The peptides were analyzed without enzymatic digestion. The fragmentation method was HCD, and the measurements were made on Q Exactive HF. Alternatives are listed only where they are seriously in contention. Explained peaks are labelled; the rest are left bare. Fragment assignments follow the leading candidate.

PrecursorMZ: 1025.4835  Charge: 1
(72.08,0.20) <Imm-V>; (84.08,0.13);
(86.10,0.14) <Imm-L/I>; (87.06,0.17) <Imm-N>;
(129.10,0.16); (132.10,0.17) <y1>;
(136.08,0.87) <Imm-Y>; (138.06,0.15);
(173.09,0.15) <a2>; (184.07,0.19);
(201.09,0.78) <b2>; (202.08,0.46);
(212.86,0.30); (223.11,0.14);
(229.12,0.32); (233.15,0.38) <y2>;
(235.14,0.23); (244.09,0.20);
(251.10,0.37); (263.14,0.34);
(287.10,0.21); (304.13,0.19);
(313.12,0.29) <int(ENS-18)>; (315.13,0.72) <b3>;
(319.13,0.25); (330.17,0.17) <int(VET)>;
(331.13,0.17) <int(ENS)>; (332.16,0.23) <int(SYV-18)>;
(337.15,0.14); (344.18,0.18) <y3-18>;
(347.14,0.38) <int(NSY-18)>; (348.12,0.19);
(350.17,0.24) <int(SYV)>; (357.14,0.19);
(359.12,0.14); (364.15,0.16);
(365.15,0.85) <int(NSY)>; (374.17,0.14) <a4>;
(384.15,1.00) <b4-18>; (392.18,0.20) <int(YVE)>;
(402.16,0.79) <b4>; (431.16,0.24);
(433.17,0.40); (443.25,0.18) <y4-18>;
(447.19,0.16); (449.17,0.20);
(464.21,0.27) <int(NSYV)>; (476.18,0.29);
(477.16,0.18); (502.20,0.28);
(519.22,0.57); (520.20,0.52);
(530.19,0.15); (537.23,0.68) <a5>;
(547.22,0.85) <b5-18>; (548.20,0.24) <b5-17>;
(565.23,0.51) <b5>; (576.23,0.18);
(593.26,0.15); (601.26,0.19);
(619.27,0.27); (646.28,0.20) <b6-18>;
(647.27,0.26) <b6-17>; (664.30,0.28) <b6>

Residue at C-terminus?
The residue is leucine or isoleucine (L/I).

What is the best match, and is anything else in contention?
{"AENSYVETL": "99%"}

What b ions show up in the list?
b2, b3, b4, b5 and b6.

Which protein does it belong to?
U3 small nucleolar RNA-interacting protein 2 (RRP9, O43818), residues 271 to 279.